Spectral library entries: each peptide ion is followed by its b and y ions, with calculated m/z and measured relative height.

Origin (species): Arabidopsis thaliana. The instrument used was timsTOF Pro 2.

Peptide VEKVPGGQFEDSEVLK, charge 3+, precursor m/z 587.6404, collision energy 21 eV
456.282 (84%) "b4"
653.320 (100%) "y12^2"
690.367 (78%) "y6"
701.828 (85%) "b13^2"
702.854 (72%) "y13^2"
795.436 (41%) "b8"
819.409 (88%) "y7"
831.423 (81%) "y15^2"
942.504 (27%) "b9"
966.478 (50%) "y8"

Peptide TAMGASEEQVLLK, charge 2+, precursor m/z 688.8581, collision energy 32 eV
361.154 (77%) "b4"
472.349 (85%) "y4"
729.451 (100%) "y6"
858.493 (50%) "y7"
905.367 (53%) "b9"
945.525 (67%) "y8"
1016.562 (45%) "y9"
1073.584 (66%) "y10"
1117.519 (52%) "b11"
1204.624 (46%) "y11"

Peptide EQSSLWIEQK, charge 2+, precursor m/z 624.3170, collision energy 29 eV
275.171 (78%) "y2"
404.214 (100%) "y3"
517.298 (57%) "y4"
545.257 (77%) "b5"
703.377 (71%) "y5"
731.336 (74%) "b6"
816.461 (63%) "y6"
844.420 (56%) "b7"
903.493 (55%) "y7"
990.525 (42%) "y8"

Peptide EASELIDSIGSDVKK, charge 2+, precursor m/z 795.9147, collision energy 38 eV
489.303 (43%) "y4"
530.246 (45%) "b5"
576.335 (60%) "y5"
633.357 (51%) "y6"
746.441 (36%) "y7"
833.473 (55%) "y8"
948.500 (100%) "y9"
1061.584 (76%) "y10"
1102.526 (38%) "b11"
1174.668 (21%) "y11"

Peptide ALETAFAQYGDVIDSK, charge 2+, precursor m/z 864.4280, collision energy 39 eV
234.145 (33%) "y2"
314.171 (24%) "b3"
349.172 (27%) "y3"
415.219 (8%) "b4"
462.256 (100%) "y4"
486.256 (67%) "b5"
561.324 (20%) "y5"
633.324 (46%) "b6"
676.351 (27%) "y6"
704.361 (22%) "b7"
733.373 (88%) "y7"
832.420 (25%) "b8"
896.436 (61%) "y8"
995.483 (19%) "b9"
1024.495 (38%) "y9"
1095.532 (64%) "y10"
1242.600 (69%) "y11"
1266.600 (21%) "b12"
1313.637 (15%) "y12"
1379.684 (14%) "b13"
1414.685 (17%) "y13"

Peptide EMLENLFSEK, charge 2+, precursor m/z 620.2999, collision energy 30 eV
261.090 (69%) "b2"
276.155 (98%) "y2"
363.187 (83%) "y3"
510.256 (53%) "y4"
623.340 (71%) "y5"
737.383 (79%) "y6"
866.425 (100%) "y7"
979.509 (7%) "y8"
1110.550 (6%) "y9"